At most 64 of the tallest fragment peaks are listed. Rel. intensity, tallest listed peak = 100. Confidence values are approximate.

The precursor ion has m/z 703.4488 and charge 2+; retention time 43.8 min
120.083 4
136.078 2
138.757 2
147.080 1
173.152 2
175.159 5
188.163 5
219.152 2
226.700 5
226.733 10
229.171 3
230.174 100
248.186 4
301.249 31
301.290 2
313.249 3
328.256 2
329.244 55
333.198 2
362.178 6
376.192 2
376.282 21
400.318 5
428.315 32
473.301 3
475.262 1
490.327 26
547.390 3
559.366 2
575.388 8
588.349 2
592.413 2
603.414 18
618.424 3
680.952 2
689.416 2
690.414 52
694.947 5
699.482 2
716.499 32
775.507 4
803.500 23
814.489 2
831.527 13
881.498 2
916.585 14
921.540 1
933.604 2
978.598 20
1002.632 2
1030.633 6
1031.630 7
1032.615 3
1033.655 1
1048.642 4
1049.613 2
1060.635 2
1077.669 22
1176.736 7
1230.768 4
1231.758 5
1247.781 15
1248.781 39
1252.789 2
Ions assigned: y1 = 376.282, y2 = 490.327, y3 = 603.414, y4 = 716.499, y5 = 831.527, y6 = 978.598, y7 = 1077.669, b1 = 329.244, b2 = 428.315, b3 = 575.388, b4 = 690.414, b5 = 803.500, b6 = 916.585, b7 = 1030.633, y2-NH3 = 473.301, y7-NH3 = 1060.635, a1 = 301.249, a2 = 400.318, a3 = 547.390, a5 = 775.507, a7 = 1002.632, p-NH3++ = 694.947, int. VFD = 362.178, int. FDL = 376.192, int. VFDL = 475.262, imm. F = 120.083, tag ion = 230.174, b7 13C = 1031.630
Peptide: [TMT6plex]-VVFDLLNK[TMT6plex]
Conf.: high, 99%
PTMs: a TMT 6/10/11-plex tag on the N-terminus and a TMT 6/10/11-plex tag on K8
Molecular formula: C61[13C]8H114N12[15N]2O16
Calculated mass: 1404.8746 Da
Mass error: +6.0 ppm

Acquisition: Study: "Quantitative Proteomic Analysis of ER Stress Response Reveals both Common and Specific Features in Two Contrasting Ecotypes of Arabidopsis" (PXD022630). Species sampled: Arabidopsis thaliana. Experimental condition: material: whole seedlings. The digesting enzyme was trypsin. Fragmentation was carried out by HCD, with Q Exactive as the instrument.